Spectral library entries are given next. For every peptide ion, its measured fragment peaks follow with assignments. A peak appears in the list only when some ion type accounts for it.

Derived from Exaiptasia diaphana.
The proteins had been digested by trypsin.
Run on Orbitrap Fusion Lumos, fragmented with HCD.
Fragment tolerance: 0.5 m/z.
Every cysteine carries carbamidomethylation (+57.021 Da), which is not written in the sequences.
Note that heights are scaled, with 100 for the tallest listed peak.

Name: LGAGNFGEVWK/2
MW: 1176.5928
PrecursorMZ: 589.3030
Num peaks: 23
120.11 56 F immonium
143.12 35 a(2)+
147.16 50 y(1)+
159.10 40 W immonium
171.11 100 b(2)+
214.21 34 a(3)+
242.13 23 b(3)+
315.15 21 y(2)-H2O+
333.23 47 y(2)+
396.25 25 b(5)-NH3+
432.27 24 y(3)+
561.41 21 y(4)+
580.40 26 p-H2O++
618.36 63 y(5)+
619.41 28 y(5)+ iso1
765.51 42 y(6)+
766.42 22 y(6)+ iso1
879.52 31 y(7)+
936.48 58 y(8)+
937.48 35 y(8)+ iso1
1007.56 30 y(9)+
1064.54 72 y(10)+
1065.55 44 y(10)+ iso1
Confidence: 0.99

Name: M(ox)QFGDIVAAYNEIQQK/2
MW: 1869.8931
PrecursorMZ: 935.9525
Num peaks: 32
129.18 40 y(1)-H2O+
136.21 27 Y immonium
147.07 19 y(1)+
257.19 24 y(2)-H2O+
258.14 31 b(2)-H2O+
259.06 38 b(2)-NH3+
275.28 21 y(2)+
276.14 100 b(2)+
385.23 39 y(3)-H2O+
386.22 48 y(3)-NH3+
403.25 38 y(3)+
405.24 28 b(3)-H2O+
423.24 53 b(3)+
516.42 51 y(4)+
595.21 42 b(5)+
645.41 38 y(5)+
680.40 20 a(6)+
708.33 28 b(6)+
759.44 41 y(6)+
760.41 18 y(6)+ iso1
922.49 45 y(7)+
923.46 24 y(7)+ iso1
993.58 56 y(8)+
994.60 23 y(8)+ iso1
1064.59 99 y(9)+
1065.61 57 y(9)+ iso1
1145.72 22 y(10)-H2O+
1163.61 67 y(10)+
1164.60 41 y(10)+ iso1
1276.77 25 y(11)+
1448.80 20 y(13)+
1449.86 20 y(13)+ iso1
Confidence: 0.99

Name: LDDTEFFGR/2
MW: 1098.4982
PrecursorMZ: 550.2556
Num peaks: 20
120.12 84 F immonium
175.10 46 y(1)+
201.19 63 a(2)+
215.20 27 y(2)-NH3+
229.20 51 b(2)+
326.27 24 b(3)-H2O+
328.24 20 y(5)++
379.23 28 y(3)+
427.30 26 b(4)-H2O+ or y(7)-H2O++
526.36 57 y(4)+
541.51 24 p-H2O++
574.42 21 b(5)+
655.37 50 y(5)+
656.37 26 y(5)+ iso1
756.44 56 y(6)+
757.45 25 y(6)+ iso1
871.44 100 y(7)+
872.46 64 y(7)+ iso1
986.49 77 y(8)+
987.49 55 y(8)+ iso1
Confidence: 0.99